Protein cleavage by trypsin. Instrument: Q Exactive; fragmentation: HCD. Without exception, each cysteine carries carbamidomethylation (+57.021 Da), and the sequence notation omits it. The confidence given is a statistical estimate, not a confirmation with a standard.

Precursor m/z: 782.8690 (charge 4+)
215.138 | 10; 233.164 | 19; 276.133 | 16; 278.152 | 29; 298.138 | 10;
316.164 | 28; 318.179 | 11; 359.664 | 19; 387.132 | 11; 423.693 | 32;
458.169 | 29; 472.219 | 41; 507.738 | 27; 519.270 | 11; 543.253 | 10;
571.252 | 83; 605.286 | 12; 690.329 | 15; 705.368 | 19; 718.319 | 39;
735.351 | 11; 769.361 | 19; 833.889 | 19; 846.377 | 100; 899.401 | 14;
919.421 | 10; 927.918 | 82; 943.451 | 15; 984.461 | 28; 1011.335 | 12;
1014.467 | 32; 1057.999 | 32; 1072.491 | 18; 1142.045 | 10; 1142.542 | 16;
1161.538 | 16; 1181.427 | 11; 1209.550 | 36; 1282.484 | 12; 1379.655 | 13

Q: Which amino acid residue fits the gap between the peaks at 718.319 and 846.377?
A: Spacing 128.058 -> glutamine (Q), residue mass 128.059.

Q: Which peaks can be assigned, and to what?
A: 846.377 [b7], 571.252 [b5], 927.918 [y17(2+)], 718.319 [b6], 1209.550 [y10], 1014.467 [b9], 1057.999 [y19(2+)], 458.169 [b4], 278.152 [y2], 984.461 [y18(2+)], 316.164 [PAF internal], 833.889 [y15(2+)], 769.361 [y14(2+)], 1072.491 [y9], 276.133 [FQ internal], 1161.538 [b10], 1142.542 [y21(2+) M+1], 690.329 [y12(2+)], 899.401 [y16(2+)], 1379.655 [y12], 605.286 [y10(2+)], 387.132 [b3], 318.179 [FLG internal], 298.138 [PEA internal], 1142.045 [y21(2+)]

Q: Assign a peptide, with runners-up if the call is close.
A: CPEALFQPAFLGMESAGIHETTYNSVMK - 0.85; PCEALFQPAFLGMESAGIHETTYNSVMK - 0.10

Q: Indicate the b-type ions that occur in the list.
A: b3, b4, b5, b6, b7, b9 and b10.

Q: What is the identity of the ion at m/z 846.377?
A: What appears at m/z 846.377 is b7, namely the first 7 residues (CPEALFQ), charge 1+.